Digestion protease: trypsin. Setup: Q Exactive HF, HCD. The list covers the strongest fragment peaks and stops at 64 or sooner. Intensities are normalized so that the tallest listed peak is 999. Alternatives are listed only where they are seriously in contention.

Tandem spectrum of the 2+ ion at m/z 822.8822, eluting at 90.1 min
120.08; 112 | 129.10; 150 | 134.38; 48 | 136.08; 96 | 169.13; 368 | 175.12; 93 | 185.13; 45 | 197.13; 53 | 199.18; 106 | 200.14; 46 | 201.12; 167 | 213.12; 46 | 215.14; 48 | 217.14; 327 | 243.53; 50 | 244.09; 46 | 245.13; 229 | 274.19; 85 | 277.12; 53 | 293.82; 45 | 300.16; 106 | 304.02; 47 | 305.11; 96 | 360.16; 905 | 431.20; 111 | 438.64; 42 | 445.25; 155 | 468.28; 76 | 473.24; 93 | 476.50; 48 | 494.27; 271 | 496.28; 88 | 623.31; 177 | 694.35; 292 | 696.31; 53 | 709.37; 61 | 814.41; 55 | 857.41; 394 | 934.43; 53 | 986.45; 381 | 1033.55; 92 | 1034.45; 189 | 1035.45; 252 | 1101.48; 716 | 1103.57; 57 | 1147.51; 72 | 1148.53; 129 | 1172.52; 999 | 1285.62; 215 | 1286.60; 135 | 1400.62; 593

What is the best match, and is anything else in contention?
{"LMDIADEYAEGYVR": "99%"}

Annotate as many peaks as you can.
175.12 [y(1) +R], 274.19 [y(2) +V], 494.27 [y(4) +GY], 623.31 [y(5) +E], 694.35 [y(6) +A], 857.41 [y(7) +Y], 986.45 [y(8) +E], 1101.48 [y(9) +D], 1172.52 [y(10) +A], 1400.62 [y(12) +DI], 245.13 [b(2) +LM], 360.16 [b(3) +D], 473.24 [b(4) +I], 217.14 [a(2)], 445.25 [a(4)], 185.13 [internal IA], 300.16 [internal DIA], 431.20 [internal MDIA], 136.08 [immonium Y]